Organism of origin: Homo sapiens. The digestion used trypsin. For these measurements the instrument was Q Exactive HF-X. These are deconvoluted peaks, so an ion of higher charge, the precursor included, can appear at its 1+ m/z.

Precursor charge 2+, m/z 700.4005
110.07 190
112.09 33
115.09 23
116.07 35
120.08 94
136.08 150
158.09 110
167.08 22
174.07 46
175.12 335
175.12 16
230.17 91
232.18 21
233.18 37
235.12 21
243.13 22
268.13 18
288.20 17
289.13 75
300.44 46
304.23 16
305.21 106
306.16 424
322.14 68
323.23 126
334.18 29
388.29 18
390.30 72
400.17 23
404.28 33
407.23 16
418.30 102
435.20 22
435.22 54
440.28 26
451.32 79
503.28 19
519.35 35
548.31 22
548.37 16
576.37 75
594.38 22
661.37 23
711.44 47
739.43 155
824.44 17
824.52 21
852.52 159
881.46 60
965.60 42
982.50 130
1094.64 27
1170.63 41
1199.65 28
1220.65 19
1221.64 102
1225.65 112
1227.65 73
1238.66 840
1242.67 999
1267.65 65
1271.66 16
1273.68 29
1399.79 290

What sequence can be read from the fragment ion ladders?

At charge 2+, a precursor m/z of 700.4005 gives a neutral mass of 1398.786 Da.

y fragments, read from the C-terminus, starting with one water and one proton (19.018):
y1 175.12: +156.10 = R
y2 306.16: +131.04 = M
y3 435.20: +129.04 = E
y5 661.37: +226.17 = maybe L/I + L/I
y6 824.44: +163.07 = Y
y7 881.46: +57.02 = G
y8 982.50: +101.04 = T
What remains between the final y ion and the whole peptide (MH+)? 417.29 = L/I with the terminal +304.21

Starting from a proton (1.007), the b series reads from the N-terminus:
b1 418.30: +417.29 = L/I with the terminal +304.21
b2 519.35: +101.05 = T
b3 576.37: +57.02 = G
b4 739.43: +163.06 = Y
b5 852.52: +113.09 = L/I
b6 965.60: +113.08 = L/I
b7 1094.64: +129.04 = E
The whole peptide (MH+ - H2O) lies 287.14 above the last b ion, matching a gap consistent with M + R, or T + W

Assigned peptide [TMTpro]-ITGYLLEMR, theoretical mass 1398.787 Da. The masses do not tell L from I, so that choice is not read from the ladders.

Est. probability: 99%
Labelled peaks: 306.16 [y2], 175.12 [y1], 1399.79 [precursor], 852.52 [b5], 739.43 [b4], 136.08 [Y immonium], 982.50 [y8], 158.09 [y1-NH3], 305.21 [whole tag], 418.30 [b1], 289.13 [y2-NH3], 576.37 [b3], 390.30 [a1], 322.14 [int. TGY], 881.46 [y7], 435.22 [int. TGYL], 711.44 [a4], 965.60 [b6], 519.35 [b2], 112.09 [R-NH3 immonium], 334.18 [int. GYL], 1094.64 [b7], 661.37 [y5], 435.20 [y3], 824.52 [a5], 824.44 [y6], 548.37 [a3]